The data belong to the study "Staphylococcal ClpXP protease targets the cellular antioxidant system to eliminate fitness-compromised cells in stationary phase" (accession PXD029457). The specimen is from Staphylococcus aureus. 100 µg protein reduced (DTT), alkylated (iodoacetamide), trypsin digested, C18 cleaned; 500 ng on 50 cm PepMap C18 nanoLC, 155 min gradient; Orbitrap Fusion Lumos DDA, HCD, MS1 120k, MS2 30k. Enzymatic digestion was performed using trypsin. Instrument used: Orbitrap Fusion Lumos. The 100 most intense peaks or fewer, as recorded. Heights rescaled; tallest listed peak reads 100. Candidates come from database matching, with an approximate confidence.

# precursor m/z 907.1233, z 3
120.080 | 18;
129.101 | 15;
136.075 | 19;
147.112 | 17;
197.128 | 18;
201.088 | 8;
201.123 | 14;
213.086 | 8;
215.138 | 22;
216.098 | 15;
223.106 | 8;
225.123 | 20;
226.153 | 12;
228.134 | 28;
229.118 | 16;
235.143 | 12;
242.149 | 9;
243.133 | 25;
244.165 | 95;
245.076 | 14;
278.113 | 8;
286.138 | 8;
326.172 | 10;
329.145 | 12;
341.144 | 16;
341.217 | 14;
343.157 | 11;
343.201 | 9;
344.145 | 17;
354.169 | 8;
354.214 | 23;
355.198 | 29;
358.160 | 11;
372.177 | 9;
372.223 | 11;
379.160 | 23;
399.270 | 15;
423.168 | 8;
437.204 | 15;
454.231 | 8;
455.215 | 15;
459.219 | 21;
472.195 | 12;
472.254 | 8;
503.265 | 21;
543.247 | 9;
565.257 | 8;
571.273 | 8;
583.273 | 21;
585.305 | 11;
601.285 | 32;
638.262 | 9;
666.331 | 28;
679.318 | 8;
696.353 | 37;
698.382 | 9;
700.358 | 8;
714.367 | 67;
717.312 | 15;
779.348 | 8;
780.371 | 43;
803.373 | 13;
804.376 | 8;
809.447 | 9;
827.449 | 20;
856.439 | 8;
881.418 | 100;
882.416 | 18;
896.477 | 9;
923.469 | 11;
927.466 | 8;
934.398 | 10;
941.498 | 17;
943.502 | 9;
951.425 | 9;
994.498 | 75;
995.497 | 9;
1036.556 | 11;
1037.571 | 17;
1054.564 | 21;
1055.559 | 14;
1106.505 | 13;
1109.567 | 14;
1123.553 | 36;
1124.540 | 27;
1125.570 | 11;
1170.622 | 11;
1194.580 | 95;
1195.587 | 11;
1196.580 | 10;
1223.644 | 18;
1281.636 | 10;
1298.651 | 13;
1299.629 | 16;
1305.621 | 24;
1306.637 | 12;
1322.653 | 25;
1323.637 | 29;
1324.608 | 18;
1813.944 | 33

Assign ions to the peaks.
147.112 → y1 +K
244.165 → y2 +P
372.223 → y3 +Q
503.265 → y4 +M
666.331 → y5 +Y
780.371 → y6 +N
881.418 → y7 +T
994.498 → y8 +I
1123.553 → y9 +E
1194.580 → y10 +A
1322.653 → y11 +Q
243.133 → b2 +EL
372.177 → b3 +E
601.285 → b5 +TQ
714.367 → b6 +I
827.449 → b7 +I
941.498 → b8 +N
1054.564 → b9 +I
1298.651 → b11 +DE
129.101 → y1-H2O
226.153 → y2-H2O
354.214 → y3-H2O
355.198 → y3-NH3
1106.505 → y9-NH3
1305.621 → y11-NH3
225.123 → b2-H2O
354.169 → b3-H2O
455.215 → b4-H2O
583.273 → b5-H2O
696.353 → b6-H2O
809.447 → b7-H2O
923.469 → b8-H2O
1036.556 → b9-H2O
1281.636 → b11-NH3
215.138 → a2
201.088 → internal-AE
201.123 → internal-ID-CO
216.098 → internal-TN
228.134 → internal-IN
229.118 → internal-ID
242.149 → internal-QI
245.076 → internal-DE
278.113 → internal-NY
329.145 → internal-QAE
341.217 → internal-IIN
344.145 → internal-DEV
358.160 → internal-IDE
379.160 → internal-TNY
423.168 → internal-YMQ
136.075 → imm(Y)
882.416 → y7 isotope
995.497 → y8 isotope
1055.559 → b9 isotope
1195.587 → y10 isotope
1196.580 → y10 2nd isotope

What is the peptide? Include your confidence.
ELETQIINIDEVQAEITNYMQPK
Estimated confidence: confident

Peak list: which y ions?
y1, y2, y3, y4, y5, y6, y7, y8, y9, y10 and y11.

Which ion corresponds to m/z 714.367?
m/z 714.367 is b6: the first 6 residues (ELETQI), charge 1+.

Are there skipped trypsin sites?
Missed sites: 0.

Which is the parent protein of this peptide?
Acetolactate synthase AlsS (GO793_06745, A0A6B0B663), residues 2 to 24; the same sequence is also encoded elsewhere (other genes: 2).